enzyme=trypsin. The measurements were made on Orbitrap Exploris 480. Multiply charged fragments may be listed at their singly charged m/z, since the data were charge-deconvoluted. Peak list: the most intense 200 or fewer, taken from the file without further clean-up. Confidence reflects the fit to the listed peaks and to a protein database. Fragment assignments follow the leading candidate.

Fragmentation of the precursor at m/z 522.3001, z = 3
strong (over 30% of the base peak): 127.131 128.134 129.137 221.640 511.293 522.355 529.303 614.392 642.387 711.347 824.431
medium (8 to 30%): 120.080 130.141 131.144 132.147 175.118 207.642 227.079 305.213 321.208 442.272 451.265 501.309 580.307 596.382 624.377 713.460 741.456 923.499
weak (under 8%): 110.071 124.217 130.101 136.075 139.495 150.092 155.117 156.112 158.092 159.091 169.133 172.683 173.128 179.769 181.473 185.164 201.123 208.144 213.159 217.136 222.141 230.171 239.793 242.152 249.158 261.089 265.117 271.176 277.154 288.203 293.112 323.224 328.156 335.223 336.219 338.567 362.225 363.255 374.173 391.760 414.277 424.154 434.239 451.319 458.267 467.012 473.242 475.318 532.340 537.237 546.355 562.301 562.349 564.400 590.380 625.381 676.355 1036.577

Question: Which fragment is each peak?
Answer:
* 175.118 = y1
* 288.203 = y2
* 451.265 = y3
* 580.307 = y4
* 711.347 = y5
* 824.431 = y6
* 923.499 = y7
* 1036.577 = y8
* 442.272 = b1
* 221.640 = b1^2
* 529.303 = b2
* 642.387 = b3
* 741.456 = b4
* 158.092 = y1-NH3
* 271.176 = y2-NH3
* 434.239 = y3-NH3
* 562.301 = y4-H2O
* 511.293 = b2-H2O
* 624.377 = b3-H2O
* 362.225 = b4-H2O^2
* 414.277 = a1
* 501.309 = a2
* 614.392 = a3
* 713.460 = a4
* 173.128 = internal-SL-CO
* 185.164 = internal-LV-CO
* 201.123 = internal-SL
* 213.159 = internal-LV
* 249.158 = internal-YL-CO
* 261.089 = internal-ME
* 265.117 = internal-EY-CO
* 277.154 = internal-YL
* 293.112 = internal-EY
* 374.173 = internal-LME
* 424.154 = internal-MEY
* 473.242 = internal-VLME
* 537.237 = internal-LMEY
* 110.071 = immonium H
* 136.075 = immonium Y
* 305.213 = intact tag
* 127.131 = reporter
* 128.134 = reporter
* 129.137 = reporter
* 130.141 = reporter
* 131.144 = reporter
* 132.147 = reporter
* 222.141 = b1^2+i
* 625.381 = b3-H2O+i

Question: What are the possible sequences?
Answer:
- (tmtpro)-HSLVLMEYLR - 99%

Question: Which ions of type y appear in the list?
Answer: y1, y2, y3, y4, y5, y6, y7 and y8.

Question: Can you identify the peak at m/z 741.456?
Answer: Identity of m/z 741.456: b4 - the first 4 residues (HSLV), charge 1+.